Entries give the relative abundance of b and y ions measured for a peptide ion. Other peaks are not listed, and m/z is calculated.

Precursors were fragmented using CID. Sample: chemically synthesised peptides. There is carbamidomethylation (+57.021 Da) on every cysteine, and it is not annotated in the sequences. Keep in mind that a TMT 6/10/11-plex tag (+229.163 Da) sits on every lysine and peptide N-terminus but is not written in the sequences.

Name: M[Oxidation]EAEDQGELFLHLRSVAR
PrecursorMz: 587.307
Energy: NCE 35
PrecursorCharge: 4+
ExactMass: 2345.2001
peak_list:
  351.224: 20  # y6^2
  366.889: 10  # y9^3
  377.206: 40  # b1
  404.584: 50  # y10^3
  419.754: 90  # y7^2
  432.257: 10  # y4
  447.598: 30  # y11^3
  466.605: 70  # y12^3
  476.296: 150  # y8^2
  506.248: 140  # b2
  509.291: 80  # y13^3
  547.634: 220  # y14^3
  549.830: 490  # y9^2
  577.285: 210  # b3
  606.372: 509  # y10^2
  614.327: 20  # y16^3
  638.991: 20  # b14^3
  670.893: 230  # y11^2
  699.404: 999  # y12^2
  701.024: 180  # b16^3
  701.442: 20  # y6
  706.328: 240  # b4
  724.703: 40  # b17^3
  763.434: 70  # y13^2
  821.355: 260  # b5
  823.390: 20  # b12^2
  885.468: 30  # y15^2
  949.413: 40  # b6
  1006.435: 10  # b7
  1135.478: 20  # b8

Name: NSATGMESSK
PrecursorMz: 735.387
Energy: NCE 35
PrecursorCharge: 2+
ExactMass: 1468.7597
peak_list:
  344.213: 468  # b1
  376.276: 316  # y1
  405.715: 25  # y5^2
  431.245: 468  # b2
  463.308: 379  # y2
  484.750: 89  # y7^2
  502.282: 544  # b3
  520.268: 63  # y8^2
  550.340: 999  # y3
  563.784: 13  # y9^2
  603.330: 480  # b4
  660.351: 303  # b5
  679.382: 531  # y4
  791.392: 354  # b6
  810.423: 266  # y5
  867.444: 670  # y6
  920.435: 708  # b7
  968.492: 670  # y7
  1007.467: 215  # b8
  1039.529: 405  # y8
  1094.499: 152  # b9
  1126.561: 417  # y9

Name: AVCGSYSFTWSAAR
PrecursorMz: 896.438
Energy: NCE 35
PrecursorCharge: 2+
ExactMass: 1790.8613
peak_list:
  301.207: 485  # b1
  317.193: 29  # y3
  400.276: 441  # b2
  404.225: 88  # y4
  560.306: 264  # b3
  588.278: 15  # y10^2
  590.305: 206  # y5
  616.788: 15  # y11^2
  617.328: 162  # b4
  691.352: 176  # y6
  696.804: 29  # y12^2
  704.360: 338  # b5
  746.338: 44  # y13^2
  838.421: 235  # y7
  867.423: 411  # b6
  925.453: 338  # y8
  954.455: 309  # b7
  1088.516: 294  # y9
  1101.524: 264  # b8
  1175.548: 206  # y10
  1202.571: 426  # b9
  1232.569: 632  # y11
  1388.651: 73  # b10
  1392.600: 999  # y12
  1475.683: 132  # b11
  1491.669: 632  # y13
  1546.720: 73  # b12
  1617.757: 206  # b13

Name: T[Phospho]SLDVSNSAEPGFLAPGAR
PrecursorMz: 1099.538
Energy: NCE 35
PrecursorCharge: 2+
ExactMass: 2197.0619
peak_list:
  400.230: 150  # y4
  411.184: 60  # b1
  443.251: 20  # y9^2
  471.267: 100  # y5
  498.216: 30  # b2
  543.291: 70  # y11^2
  584.352: 80  # y6
  586.807: 70  # y12^2
  611.300: 50  # b3
  643.828: 30  # y13^2
  687.344: 40  # y14^2
  726.327: 240  # b4
  731.420: 110  # y7
  736.878: 50  # y15^2
  788.441: 50  # y8
  794.392: 30  # y16^2
  825.396: 160  # b5
  850.934: 40  # y17^2
  885.494: 999  # y9
  894.450: 70  # y18^2
  912.428: 60  # b6
  1014.537: 250  # y10
  1026.471: 160  # b7
  1085.574: 80  # y11
  1113.503: 40  # b8
  1172.606: 110  # y12
  1184.540: 180  # b9
  1286.649: 90  # y13
  1313.582: 519  # b10
  1373.681: 260  # y14
  1410.635: 30  # b11
  1467.657: 70  # b12
  1472.749: 360  # y15
  1587.776: 110  # y16
  1614.725: 40  # b13
  1700.860: 90  # y17
  1727.809: 60  # b14
  1787.892: 170  # y18
  1798.846: 80  # b15

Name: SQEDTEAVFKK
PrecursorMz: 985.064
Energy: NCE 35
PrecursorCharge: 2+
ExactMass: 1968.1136
peak_list:
  317.202: 50  # b1
  376.276: 320  # y1
  445.261: 70  # b2
  525.857: 30  # y5^2
  574.303: 190  # b3
  640.903: 210  # y7^2
  689.330: 999  # b4
  698.416: 200  # y8^2
  733.534: 210  # y2
  762.937: 20  # y9^2
  790.378: 130  # b5
  797.430: 200  # b10^2
  826.967: 40  # y10^2
  880.602: 440  # y3
  919.421: 310  # b6
  979.670: 100  # y4
  990.458: 150  # b7
  1050.708: 599  # y5
  1089.526: 290  # b8
  1179.750: 270  # y6
  1236.595: 120  # b9
  1280.798: 829  # y7
  1395.825: 200  # y8
  1524.867: 130  # y9
  1593.852: 230  # b10
  1652.926: 70  # y10